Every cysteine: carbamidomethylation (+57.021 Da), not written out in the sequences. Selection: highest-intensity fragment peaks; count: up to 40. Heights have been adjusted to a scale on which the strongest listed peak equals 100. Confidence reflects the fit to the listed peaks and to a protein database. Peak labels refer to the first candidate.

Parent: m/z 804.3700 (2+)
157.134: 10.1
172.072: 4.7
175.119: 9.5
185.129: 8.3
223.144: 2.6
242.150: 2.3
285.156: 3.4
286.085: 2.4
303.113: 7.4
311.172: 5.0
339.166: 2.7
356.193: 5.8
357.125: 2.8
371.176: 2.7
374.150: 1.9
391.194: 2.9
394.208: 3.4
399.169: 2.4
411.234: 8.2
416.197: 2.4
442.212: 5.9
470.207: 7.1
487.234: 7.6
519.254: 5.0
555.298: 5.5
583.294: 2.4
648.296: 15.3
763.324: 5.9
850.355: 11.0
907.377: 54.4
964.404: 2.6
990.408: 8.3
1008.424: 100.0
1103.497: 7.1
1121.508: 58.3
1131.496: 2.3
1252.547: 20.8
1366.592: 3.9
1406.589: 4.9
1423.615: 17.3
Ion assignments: 157.134 -> a2+; 172.072 -> int GN; 175.119 -> y1+; 185.129 -> b2+; 242.150 -> b3+; 285.156 -> int LGN; 303.113 -> int GNM; 339.166 -> b4-NH3+; 356.193 -> b4+; 391.194 -> y3+; 416.197 -> int LGNM; 470.207 -> b5-NH3+; 487.234 -> b5+; 519.254 -> y4+; 583.294 -> b6-NH3+; 648.296 -> y5+; 763.324 -> y6+; 850.355 -> y7+; 907.377 -> y8+; 990.408 -> y9-H2O+; 1008.424 -> y9+; 1103.497 -> y10-H2O+; 1121.508 -> y10+; 1252.547 -> y11+; 1366.592 -> y12+; 1406.589 -> y13-NH3+; 1423.615 -> y13+
Possible peptides:
1. ALGNMLTGSDEQTDR (high, 85%)
2. AIGNMLTGSDEQTDR (very low, 10%)
I/L variants: identical fragment masses.
Modified residues: none
Elemental formula: C63H106N20O27S
Monoisotopic mass: 1606.7257 Da
Error: -0.2 ppm
Matched intensity: 89%
Backbone bonds with an ion: 12 of 14
Neutral mass: 1606.725 Da

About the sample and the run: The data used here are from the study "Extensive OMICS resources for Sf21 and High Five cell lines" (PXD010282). The study covers Spodoptera frugiperda and Trichoplusia ni. The sample: strain: High Five; material: cells; extract: tryptic peptides, high pH reversed-phase prefractionated; method: MaxQuant Andromeda peak list, HCD FTMS. Proteins were proteolysed with trypsin. Peaks come from MaxQuant's processed lists, in which most multiply charged fragments are given as 1+.